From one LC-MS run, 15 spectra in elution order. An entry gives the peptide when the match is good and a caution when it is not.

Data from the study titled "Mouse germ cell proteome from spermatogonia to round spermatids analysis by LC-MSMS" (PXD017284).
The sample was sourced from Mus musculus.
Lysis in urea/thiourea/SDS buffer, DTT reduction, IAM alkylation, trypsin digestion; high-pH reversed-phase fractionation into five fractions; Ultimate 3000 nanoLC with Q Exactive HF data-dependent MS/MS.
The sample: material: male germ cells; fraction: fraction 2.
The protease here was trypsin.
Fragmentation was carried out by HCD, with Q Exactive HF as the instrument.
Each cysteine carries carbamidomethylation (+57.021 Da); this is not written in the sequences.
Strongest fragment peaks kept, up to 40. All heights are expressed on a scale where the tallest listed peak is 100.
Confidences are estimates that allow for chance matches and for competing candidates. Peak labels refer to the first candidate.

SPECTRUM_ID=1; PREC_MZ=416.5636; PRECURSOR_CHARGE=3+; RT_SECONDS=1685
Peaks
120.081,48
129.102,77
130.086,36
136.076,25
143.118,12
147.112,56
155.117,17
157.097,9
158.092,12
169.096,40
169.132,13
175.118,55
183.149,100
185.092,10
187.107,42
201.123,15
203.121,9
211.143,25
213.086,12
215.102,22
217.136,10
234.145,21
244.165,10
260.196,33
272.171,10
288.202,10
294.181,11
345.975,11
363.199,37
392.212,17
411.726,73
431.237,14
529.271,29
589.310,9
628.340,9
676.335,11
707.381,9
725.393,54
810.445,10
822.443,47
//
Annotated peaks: y1-H2O = 129.102; y1-NH3 = 130.086; y1 = 147.112; internal PL-CO = 183.149; internal DP-CO = 185.092; a2 = 187.107; internal PL = 211.143; internal DP = 213.086; b2 = 215.102; y2 = 234.145; internal PPV = 294.181; y7++ = 363.199; y4 = 392.212; y8++ = 411.726; internal PPVH = 431.237; y5 = 529.271; internal PPVHSA = 589.310; y6 = 628.340; y7-H2O = 707.381; y7 = 725.393; y8 = 822.443
Candidates: {"VDPLPPVHSASK isolated at M+1": "confident"}
Mods: none; Chemical formula: C56H91N15O17; Source protein: DNA repair and recombination protein RAD54B (Rad54b, Q6PFE3)

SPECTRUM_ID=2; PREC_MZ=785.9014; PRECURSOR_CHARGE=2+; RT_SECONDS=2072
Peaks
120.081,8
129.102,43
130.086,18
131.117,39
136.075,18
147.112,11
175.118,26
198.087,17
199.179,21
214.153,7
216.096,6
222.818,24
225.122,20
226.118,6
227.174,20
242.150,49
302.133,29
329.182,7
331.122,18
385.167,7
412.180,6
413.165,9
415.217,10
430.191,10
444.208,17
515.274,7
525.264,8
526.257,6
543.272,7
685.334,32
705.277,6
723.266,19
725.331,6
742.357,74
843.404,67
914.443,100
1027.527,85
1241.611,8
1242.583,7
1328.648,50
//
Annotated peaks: y1 = 175.118; internal QS-H2O = 198.087; a2 = 214.153; internal QS = 216.096; b2-NH3 = 225.122; internal GPA = 226.118; b2 = 242.150; internal SDV = 302.133; b3 = 329.182; internal QSD = 331.122; internal SDVL = 415.217; internal QSDV = 430.191; b4 = 444.208; b5-H2O = 525.264; b5-NH3 = 526.257; b5 = 543.272; y6 = 685.334; y7-NH3 = 725.331; y7 = 742.357; y8 = 843.404; y9 = 914.443; y10 = 1027.527; y12 = 1241.611; y13 = 1328.648
Candidates: {"LQSDVLATGPANNNR isolated at M+1": "confident"}
Mods: none; Chemical formula: C64H108N22O24; Source protein: DENN domain-containing protein 5B (Dennd5b, A2RSQ0)

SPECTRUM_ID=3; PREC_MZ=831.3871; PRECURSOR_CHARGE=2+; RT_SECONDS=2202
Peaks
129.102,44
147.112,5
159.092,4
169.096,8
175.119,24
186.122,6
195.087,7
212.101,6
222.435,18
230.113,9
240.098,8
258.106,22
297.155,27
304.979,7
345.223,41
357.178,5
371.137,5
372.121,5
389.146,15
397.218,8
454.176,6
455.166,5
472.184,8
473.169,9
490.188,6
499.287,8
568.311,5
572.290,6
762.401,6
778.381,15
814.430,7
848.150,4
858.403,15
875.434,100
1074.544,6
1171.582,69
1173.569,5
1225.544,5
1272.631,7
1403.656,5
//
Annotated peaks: internal PA = 169.096; y1 = 175.119; a2 = 230.113; b2-H2O = 240.098; b2 = 258.106; internal PAQ = 297.155; b3-H2O = 371.137; b3-NH3 = 372.121; b3 = 389.146; b4-H2O = 472.184; b4-NH3 = 473.169; b4 = 490.188; y7 = 778.381; y8-NH3 = 858.403; y8 = 875.434; y10 = 1074.544; y11 = 1171.582; y12 = 1272.631; y13 = 1403.656
Candidates: {"QEMTPAQPPGSSFQR isolated at M+1": "confident"}
Mods: none; Chemical formula: C70H109N21O24S; Source protein: Coiled-coil domain-containing protein 137 (Ccdc137, Q8R0K4)

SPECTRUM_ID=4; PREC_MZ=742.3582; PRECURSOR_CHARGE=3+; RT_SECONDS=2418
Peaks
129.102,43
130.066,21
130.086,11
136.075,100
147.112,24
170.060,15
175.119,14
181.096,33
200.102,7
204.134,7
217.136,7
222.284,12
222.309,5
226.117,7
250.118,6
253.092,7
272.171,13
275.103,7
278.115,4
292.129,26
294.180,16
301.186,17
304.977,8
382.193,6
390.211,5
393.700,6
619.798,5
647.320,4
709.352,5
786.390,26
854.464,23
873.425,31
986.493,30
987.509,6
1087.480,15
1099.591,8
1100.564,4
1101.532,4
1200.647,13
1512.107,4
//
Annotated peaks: imm(Y) = 136.075; y1 = 175.119; internal QA = 200.102; y2 = 272.171; b2-NH3 = 275.103; b2 = 292.129; y6++ = 393.700; y6 = 786.390; y7 = 873.425; y9 = 1099.591; y10 = 1200.647
Candidates: {"YQAQSSTEQTLLSPCEKPR isolated at M+2": "fairly confident"}
Mods: only the fixed ones; Chemical formula: C93H151N27O34S; Source protein: E3 ubiquitin-protein ligase TRIM41 (Trim41, Q5NCC3)

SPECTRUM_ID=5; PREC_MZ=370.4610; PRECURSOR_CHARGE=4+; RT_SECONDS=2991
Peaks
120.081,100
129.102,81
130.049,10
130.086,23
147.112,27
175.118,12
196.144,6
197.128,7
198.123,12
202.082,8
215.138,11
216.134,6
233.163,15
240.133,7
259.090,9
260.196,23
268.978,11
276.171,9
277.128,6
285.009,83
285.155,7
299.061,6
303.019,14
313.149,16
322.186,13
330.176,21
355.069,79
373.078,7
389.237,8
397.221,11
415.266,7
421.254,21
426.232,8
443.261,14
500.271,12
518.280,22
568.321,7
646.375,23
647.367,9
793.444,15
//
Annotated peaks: imm(F) = 120.081; y1-H2O = 129.102; y1-NH3 = 130.086; y1 = 147.112; b2-H2O = 198.123; internal SN = 202.082; b2 = 216.134; internal EE = 259.090; y2 = 260.196; internal FK = 276.171; b3-NH3 = 313.149; b3 = 330.176; y3 = 389.237; y6++ = 397.221; a4 = 415.266; b4-NH3 = 426.232; b4 = 443.261; y4-H2O = 500.271; y4 = 518.280; y5 = 646.375; y6 = 793.444
Candidates: {"KSNLELFKEELK isolated at M+1": "confident"}
Mods: none; Chemical formula: C67H112N16O21; Source protein: U2 snRNP-associated SURP motif-containing protein (U2surp, Q6NV83)

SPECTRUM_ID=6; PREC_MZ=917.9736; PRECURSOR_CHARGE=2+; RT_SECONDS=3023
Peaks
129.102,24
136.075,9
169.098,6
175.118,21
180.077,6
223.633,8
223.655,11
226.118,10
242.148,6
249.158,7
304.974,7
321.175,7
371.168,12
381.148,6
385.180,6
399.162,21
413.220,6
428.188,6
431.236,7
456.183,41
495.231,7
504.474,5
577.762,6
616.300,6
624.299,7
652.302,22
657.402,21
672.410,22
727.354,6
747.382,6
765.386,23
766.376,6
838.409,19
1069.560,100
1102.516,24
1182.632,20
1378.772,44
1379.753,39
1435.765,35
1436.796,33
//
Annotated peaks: y1 = 175.118; internal QI = 242.148; a4 = 371.168; b4-H2O = 381.148; b4 = 399.162; a5 = 428.188; b5 = 456.183; b7 = 652.302; y5 = 657.402; b8-H2O = 747.382; b8 = 765.386; y9 = 1069.560; y12 = 1378.772
Candidates: {"SSSHGPVLPEADQQILR isolated at M+1": "fairly confident"}
Mods: none; Chemical formula: C78H128N24O27; Source protein: Autophagy-related protein 2 homolog B (Atg2b, Q80XK6)

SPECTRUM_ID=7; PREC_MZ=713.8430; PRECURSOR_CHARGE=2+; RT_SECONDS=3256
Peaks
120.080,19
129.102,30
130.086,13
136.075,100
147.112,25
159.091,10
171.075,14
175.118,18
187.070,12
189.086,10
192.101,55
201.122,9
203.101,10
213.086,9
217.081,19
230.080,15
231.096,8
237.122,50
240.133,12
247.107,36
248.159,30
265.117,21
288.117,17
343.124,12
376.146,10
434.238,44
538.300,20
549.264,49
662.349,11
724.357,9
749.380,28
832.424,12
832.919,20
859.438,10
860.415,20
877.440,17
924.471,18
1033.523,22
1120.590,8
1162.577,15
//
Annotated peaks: y1-H2O = 129.102; y1-NH3 = 130.086; imm(Y) = 136.075; y1 = 147.112; imm(W) = 159.091; internal EG = 187.070; internal SL = 201.122; internal TE-CO = 203.101; internal TE-H2O = 213.086; internal TE = 231.096; a2 = 237.122; b2-H2O = 247.107; y2 = 248.159; b2 = 265.117; internal TEG = 288.117; b3-H2O = 376.146; y3 = 434.238; y4 = 549.264; y5 = 662.349; y6 = 749.380; b8-H2O = 860.415; y7 = 877.440; y9 = 1033.523; y10 = 1162.577
Candidates: {"YTEGVQSLN[+0.9840]WTK": "confident"}
Mods: deamidation on N9; Chemical formula: C64H95N15O22

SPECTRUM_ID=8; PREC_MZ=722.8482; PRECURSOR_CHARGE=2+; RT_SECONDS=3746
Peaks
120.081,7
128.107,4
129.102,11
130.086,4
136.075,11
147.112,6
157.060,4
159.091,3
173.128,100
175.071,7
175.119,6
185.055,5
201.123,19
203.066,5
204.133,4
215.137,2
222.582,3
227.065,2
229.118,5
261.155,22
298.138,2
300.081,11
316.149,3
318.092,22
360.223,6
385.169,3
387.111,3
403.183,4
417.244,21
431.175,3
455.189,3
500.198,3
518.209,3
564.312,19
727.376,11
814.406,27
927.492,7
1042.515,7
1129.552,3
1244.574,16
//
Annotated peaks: imm(F) = 120.081; y1-H2O = 129.102; y1-NH3 = 130.086; imm(Y) = 136.075; y1 = 147.112; a2 = 173.128; internal N[+0.9840]S-CO = 175.071; internal N[+0.9840]S-H2O = 185.055; b2 = 201.123; internal N[+0.9840]S = 203.066; y2 = 204.133; internal LN[+0.9840] = 229.118; y3 = 261.155; b3-H2O = 298.138; internal N[+0.9840]SD-H2O = 300.081; b3 = 316.149; internal N[+0.9840]SD = 318.092; y4 = 360.223; b4-H2O = 385.169; b4 = 403.183; y5 = 417.244; internal LN[+0.9840]SD = 431.175; internal SYFG = 455.189; b5-H2O = 500.198; b5 = 518.209; y6 = 564.312; y7 = 727.376; y8 = 814.406; y9 = 927.492; y10 = 1042.515; y11 = 1129.552; y12 = 1244.574
Candidates: {"SLN[+0.9840]SDISYFGVGGK": "confident"}
Mods: deamidation on N3; Chemical formula: C64H97N15O23; Source protein: Structural maintenance of chromosomes flexible hinge domain-containing protein 1 (Smchd1, Q6P5D8)

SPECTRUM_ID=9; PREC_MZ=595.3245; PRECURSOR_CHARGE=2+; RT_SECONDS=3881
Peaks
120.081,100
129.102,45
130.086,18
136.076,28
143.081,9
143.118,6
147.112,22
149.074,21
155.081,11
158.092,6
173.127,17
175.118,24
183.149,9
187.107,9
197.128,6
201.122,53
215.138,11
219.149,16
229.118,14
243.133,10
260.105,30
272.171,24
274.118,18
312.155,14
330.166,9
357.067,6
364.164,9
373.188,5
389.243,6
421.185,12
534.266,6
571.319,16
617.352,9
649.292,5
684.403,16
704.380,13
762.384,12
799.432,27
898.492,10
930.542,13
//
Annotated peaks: y1-H2O = 129.102; y1-NH3 = 130.086; y1 = 147.112; b2 = 260.105; b3 = 373.188; y3 = 389.243; y5 = 617.352; y6 = 704.380; y8 = 930.542
Candidates: {"MQLLSVEIEK": "confident"}
Mods: none; Chemical formula: C52H92N12O17S; Source protein: KH domain-containing, RNA-binding, signal transduction-associated protein 1 (Khdrbs1, Q60749); Cleavage: one end was not made by the enzyme

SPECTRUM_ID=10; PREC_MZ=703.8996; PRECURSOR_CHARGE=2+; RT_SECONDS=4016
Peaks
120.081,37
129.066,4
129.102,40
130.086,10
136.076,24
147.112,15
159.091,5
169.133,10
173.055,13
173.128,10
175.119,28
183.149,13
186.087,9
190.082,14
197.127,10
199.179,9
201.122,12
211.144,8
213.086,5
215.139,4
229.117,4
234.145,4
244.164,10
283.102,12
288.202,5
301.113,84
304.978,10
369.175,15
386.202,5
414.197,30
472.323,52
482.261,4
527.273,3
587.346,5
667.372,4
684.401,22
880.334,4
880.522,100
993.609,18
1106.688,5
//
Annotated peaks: internal PV-CO = 169.133; b2 = 173.055; y1 = 175.119; internal LP-CO = 183.149; internal GQ = 186.087; internal PV = 197.127; internal LP = 211.144; internal PN[+0.9840] = 213.086; b3-H2O = 283.102; b3 = 301.113; a4 = 386.202; b4 = 414.197; y4 = 472.323; y5 = 587.346; y6-NH3 = 667.372; y6 = 684.401; y8 = 880.522; y9 = 993.609; y10 = 1106.688
Candidates: {"DGQILPVPN[+0.9840]VVVR": "confident"}
Mods: deamidation on N9; Chemical formula: C63H107N17O19; Source protein: Protein RCC2 (Rcc2, Q8BK67)

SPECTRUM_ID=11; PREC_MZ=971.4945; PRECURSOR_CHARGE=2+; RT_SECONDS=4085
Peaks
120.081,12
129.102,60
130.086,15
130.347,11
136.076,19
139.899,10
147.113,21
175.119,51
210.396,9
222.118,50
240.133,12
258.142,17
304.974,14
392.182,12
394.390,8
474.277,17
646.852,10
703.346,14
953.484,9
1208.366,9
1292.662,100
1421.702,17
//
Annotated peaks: imm(Y) = 136.076; y1 = 175.119; b2-H2O = 240.133; b2 = 258.142; y3 = 474.277; y5 = 703.346; y7 = 953.484; y10 = 1292.662; y11 = 1421.702
Candidates: {"KEYVEPELHINDLWR isolated at M+1": "confident"}
Mods: none; Chemical formula: C89H133N23O26; Source protein: Transcription elongation factor SPT6 (Supt6h, Q62383)

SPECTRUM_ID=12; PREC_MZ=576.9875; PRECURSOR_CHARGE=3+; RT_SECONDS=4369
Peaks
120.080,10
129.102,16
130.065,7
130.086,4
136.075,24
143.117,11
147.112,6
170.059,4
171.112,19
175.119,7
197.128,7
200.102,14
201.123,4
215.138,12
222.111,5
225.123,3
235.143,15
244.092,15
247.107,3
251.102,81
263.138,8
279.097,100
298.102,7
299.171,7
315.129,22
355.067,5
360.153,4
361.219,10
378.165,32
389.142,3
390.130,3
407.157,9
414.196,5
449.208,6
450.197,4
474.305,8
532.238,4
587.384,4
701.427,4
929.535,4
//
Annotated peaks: y1 = 175.119; a2 = 215.138; b2-H2O = 225.123; y3 = 361.219; b8-NH3++ = 449.208; y4 = 474.305; y5 = 587.384; y6 = 701.427; y8 = 929.535
Candidates: {"ELEEGLKDINLLSVR isolated at M+1": "fairly confident"}
Mods: none; Chemical formula: C75H130N20O26; Source protein: Meiosis 1 arrest protein (M1ap, Q9Z0E1)

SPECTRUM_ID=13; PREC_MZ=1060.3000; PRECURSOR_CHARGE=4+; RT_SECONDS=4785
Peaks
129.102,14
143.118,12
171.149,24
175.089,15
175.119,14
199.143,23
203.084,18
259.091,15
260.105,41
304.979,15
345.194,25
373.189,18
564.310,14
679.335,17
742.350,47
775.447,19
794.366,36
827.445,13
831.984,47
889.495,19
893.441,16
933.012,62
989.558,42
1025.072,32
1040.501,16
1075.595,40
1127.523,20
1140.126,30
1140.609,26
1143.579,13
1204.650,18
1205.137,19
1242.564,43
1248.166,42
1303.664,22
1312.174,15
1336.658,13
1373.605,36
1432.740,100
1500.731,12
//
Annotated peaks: a2 = 171.149; y1 = 175.119; b2 = 199.143; internal EE = 259.091; b13-NH3++ = 742.350; y15++ = 775.447; b7 = 827.445; y16++ = 831.984; y17++ = 889.495; y18++ = 933.012; y19++ = 989.558; y20++ = 1025.072; y21++ = 1075.595; y22++ = 1140.126; b10 = 1143.579; y23++ = 1204.650; y24++ = 1248.166; y25-NH3++ = 1303.664; y25++ = 1312.174; b13 = 1500.731
Candidates: {"VVLEKEETSQVEELQSEETAISDLSAGENIRPLALPVGR isolated at M+2": "fairly confident"}
Mods: none; Chemical formula: C181H303N49O67; Source protein: Protein zwilch homolog (Zwilch, Q8R060)

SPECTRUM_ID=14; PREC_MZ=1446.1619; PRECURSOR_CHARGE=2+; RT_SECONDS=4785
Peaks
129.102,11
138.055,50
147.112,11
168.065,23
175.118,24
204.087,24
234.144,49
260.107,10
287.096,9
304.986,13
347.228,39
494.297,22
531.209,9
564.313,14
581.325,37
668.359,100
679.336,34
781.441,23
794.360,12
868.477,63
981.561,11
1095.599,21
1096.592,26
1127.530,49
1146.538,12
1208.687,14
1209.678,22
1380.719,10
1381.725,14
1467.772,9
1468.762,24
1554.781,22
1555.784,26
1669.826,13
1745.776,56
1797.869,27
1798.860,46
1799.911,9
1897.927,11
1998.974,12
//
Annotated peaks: y1-H2O = 129.102; y1 = 147.112; y2 = 234.144; b3 = 287.096; y3 = 347.228; y4 = 494.297; y5 = 581.325; y6 = 668.359; y7 = 781.441; y8 = 868.477; y9 = 981.561; y10 = 1095.599; y10 isotope = 1096.592; y11 = 1208.687; y13 = 1380.719; y13 isotope = 1381.725; y14 = 1467.772; y15 = 1554.781; y15 isotope = 1555.784; y16 = 1669.826; y17 = 1798.860; y18 = 1897.927; y19 = 1998.974
Candidates: {"GNDTDSGTGSTVEN[+0.9840]SSGDLNLSISSFLSK isolated at M+1": "tentative", "GNDTDSGTGSTVENSSGDLN[+0.9840]LSISSFLSK isolated at M+1": "doubtful"}
Source protein: STE20-like serine/threonine-protein kinase (Slk, O54988)

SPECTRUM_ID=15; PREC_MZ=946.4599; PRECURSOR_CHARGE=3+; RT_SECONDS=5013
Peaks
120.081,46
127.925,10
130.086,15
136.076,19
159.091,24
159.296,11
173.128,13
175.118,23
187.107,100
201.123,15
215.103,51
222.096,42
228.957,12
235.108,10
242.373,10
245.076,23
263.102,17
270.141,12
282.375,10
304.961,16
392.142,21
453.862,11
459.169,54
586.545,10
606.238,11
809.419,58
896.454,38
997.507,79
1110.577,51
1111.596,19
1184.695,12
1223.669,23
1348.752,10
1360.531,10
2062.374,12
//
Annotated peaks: imm(F) = 120.081; internal VT-CO = 173.128; y1 = 175.118; a2 = 187.107; internal VT = 201.123; b2 = 215.103; internal SF = 235.108; internal ED = 245.076; internal DF = 263.102; internal EDF = 392.142; b4 = 459.169; b5 = 606.238; y7 = 809.419; y8 = 896.454; y9 = 997.507; y10 = 1110.577; y11 = 1223.669
Candidates: {"DVEDFIVTSFDSQELLTSPSHELAR isolated at M+2": "fairly confident"}
Mods: none; Chemical formula: C124H191N31O45; Source protein: Pericentrin (Pcnt, P48725)